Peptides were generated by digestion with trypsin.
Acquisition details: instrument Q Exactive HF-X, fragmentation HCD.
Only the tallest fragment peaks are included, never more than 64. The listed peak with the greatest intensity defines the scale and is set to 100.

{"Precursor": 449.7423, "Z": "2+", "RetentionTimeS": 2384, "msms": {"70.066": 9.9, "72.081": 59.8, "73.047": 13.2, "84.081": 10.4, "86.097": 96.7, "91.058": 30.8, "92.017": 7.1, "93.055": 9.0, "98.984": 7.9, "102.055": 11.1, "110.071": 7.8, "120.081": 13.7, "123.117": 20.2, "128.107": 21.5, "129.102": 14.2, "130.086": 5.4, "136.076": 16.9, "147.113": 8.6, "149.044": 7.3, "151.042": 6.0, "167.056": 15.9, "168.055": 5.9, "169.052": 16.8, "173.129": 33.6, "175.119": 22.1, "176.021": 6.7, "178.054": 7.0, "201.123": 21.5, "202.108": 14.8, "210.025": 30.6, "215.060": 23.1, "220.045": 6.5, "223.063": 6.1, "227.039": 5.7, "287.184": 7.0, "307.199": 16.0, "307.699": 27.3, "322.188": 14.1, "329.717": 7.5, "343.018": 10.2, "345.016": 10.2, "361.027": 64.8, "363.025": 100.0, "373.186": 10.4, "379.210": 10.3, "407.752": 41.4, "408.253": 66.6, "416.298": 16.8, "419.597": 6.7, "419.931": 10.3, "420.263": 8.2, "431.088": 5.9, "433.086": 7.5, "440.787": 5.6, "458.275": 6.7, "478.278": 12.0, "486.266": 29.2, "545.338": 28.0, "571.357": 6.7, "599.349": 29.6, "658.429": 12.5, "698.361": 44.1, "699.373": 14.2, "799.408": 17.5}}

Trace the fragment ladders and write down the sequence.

Precursor neutral mass is 897.470 Da (m/z 449.7423, charge state 2+).

Beginning at water plus a proton (19.018), read the y ions from the C-terminus:
y1 175.119: +156.101 = R
y2 322.188: +147.069 = F
y3 379.210: +57.022 = G
y4 478.278: +99.068 = V
y6 698.361: +220.083 = a gap (could be G + Y, in either order)
y7 799.408: +101.047 = T
From the last y ion to the intact peptide (MH+): 99.07 = V

Sequence with mass gaps: VT(220.083 Da)VGFR.

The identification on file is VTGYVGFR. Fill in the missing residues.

GY weighs 220.085, for the gap of 220.083.
Calculated mass 897.471 Da; observed 897.470 Da.

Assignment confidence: very strong, 99%
Interpreted peaks: 175.12 y1, 322.19 y2, 379.21 y3, 478.28 y4, 698.36 y6, 799.41 y7, 201.12 b2, 173.13 a2, 72.08 V immonium, 120.08 F immonium, 136.08 Y immonium